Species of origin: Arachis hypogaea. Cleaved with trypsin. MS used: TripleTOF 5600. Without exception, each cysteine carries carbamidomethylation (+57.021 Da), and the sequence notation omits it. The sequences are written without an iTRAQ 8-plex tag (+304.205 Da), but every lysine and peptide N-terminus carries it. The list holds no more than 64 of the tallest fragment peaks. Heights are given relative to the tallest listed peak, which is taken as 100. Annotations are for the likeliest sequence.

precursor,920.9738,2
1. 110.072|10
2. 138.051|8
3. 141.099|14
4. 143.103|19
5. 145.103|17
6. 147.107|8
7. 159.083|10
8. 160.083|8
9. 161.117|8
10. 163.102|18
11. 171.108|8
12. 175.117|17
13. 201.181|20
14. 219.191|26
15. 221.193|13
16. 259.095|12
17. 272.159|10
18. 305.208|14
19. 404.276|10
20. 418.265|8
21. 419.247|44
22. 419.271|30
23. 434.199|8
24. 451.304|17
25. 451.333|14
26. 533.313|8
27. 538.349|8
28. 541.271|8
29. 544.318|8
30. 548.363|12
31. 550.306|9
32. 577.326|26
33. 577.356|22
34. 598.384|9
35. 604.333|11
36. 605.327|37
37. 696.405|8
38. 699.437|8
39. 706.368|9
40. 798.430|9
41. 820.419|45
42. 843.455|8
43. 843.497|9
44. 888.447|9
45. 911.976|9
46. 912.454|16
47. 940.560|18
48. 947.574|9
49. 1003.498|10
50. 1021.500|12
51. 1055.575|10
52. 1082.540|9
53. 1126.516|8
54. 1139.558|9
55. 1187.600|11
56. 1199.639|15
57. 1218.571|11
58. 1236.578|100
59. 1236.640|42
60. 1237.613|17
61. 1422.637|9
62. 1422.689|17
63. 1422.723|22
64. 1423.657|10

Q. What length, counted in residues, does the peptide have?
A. A total of 13 residues.

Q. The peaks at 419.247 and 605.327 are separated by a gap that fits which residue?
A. The gap equals 186.080 and corresponds to tryptophan (W), which has a residue mass of 186.079.

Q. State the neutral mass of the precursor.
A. 1839.933 Da, obtained as 2 × (m/z − 1.00728).

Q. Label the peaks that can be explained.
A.
175.12 → y1+
305.21 → whole tag
419.25 → b1+
434.20 → y3-NH3+
577.33 → a2+
605.33 → b2+
820.42 → y7+
888.45 → b5-H2O+
911.98 → p-H2O++
912.45 → p-NH3++
1003.50 → b6-H2O+
1021.50 → b6+
1082.54 → y9+
1139.56 → y10+
1218.57 → y11-H2O+
1236.58 → y11+
1422.69 → y12+

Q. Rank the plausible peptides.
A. {"NWPGFDNALAFER": "99%"}

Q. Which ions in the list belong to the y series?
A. y1, y7, y9, y10, y11 and y12.

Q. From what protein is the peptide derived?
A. XS domain-containing protein (Ahy_A03g011363, A0A445DQL1), residues 179 to 191.

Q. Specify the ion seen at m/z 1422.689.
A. That peak, m/z 1422.689, is y12+: the last 12 residues (WPGFDNALAFER), charge 1+.

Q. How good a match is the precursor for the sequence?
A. Taking 920.9678 as the calculated m/z, the error equals +6.5 ppm.